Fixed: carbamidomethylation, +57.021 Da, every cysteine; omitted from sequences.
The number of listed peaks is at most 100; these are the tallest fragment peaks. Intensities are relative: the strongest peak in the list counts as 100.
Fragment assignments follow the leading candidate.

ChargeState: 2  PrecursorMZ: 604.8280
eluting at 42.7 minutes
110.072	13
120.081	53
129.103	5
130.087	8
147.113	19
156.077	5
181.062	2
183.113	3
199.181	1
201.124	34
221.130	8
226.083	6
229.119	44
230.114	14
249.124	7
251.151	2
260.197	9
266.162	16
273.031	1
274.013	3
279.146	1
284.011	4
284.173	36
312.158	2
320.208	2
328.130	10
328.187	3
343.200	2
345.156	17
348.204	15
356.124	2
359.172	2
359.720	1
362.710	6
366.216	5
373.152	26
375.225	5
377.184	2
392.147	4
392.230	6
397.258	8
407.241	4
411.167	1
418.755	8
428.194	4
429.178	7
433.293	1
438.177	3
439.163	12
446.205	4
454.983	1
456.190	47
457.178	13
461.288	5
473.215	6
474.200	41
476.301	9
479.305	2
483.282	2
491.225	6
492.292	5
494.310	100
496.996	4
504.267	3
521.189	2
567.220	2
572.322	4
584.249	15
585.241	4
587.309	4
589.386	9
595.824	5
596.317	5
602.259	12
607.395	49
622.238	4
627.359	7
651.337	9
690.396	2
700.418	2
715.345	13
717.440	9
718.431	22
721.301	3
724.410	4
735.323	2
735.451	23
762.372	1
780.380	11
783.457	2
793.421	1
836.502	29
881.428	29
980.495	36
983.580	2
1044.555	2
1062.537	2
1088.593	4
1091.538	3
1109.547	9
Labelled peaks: [(147.113, "y1"), (284.173, "y2"), (397.258, "y3"), (494.310, "y4"), (607.395, "y5"), (735.451, "y6"), (836.502, "y7"), (418.755, "y7^2"), (983.580, "y8"), (492.292, "y8^2"), (226.083, "b2"), (373.152, "b3"), (474.200, "b4"), (602.259, "b5"), (715.345, "b6"), (1062.537, "b9"), (129.103, "y1-18"), (130.087, "y1-17"), (266.162, "y2-18"), (476.301, "y4-18"), (718.431, "y6-17"), (359.720, "y6-17^2"), (483.282, "y8-18^2"), (356.124, "b3-17"), (456.190, "b4-18"), (457.178, "b4-17"), (584.249, "b5-18"), (345.156, "a3"), (446.205, "a4"), (595.824, "parent-18^2"), (596.317, "parent-17^2"), (221.130, "internal-FT-28"), (230.114, "internal-TQ"), (249.124, "internal-FT"), (251.151, "internal-LH"), (343.200, "internal-TQL"), (348.204, "internal-PLH"), (359.172, "internal-FTQ-18"), (377.184, "internal-FTQ"), (461.288, "internal-LPLH"), (491.225, "internal-NFTQ"), (110.072, "immonium H"), (120.081, "immonium F")]
Peptide matches: {"(-17.03)-QNFTQLPLHK": 0.99}
Chemical formula: C56H85N15O15
Backbone bonds with an ion: 8 of 9
Protein: Protein DBF4 homolog A (DBF4, Q9UBU7)
Position in protein: 446-455
Taxon: Homo sapiens
Residues whose order the peaks leave open: Q1-N2

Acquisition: Sample: Homo sapiens. Enzymatic digestion was performed using trypsin. Fragmentation method: HCD.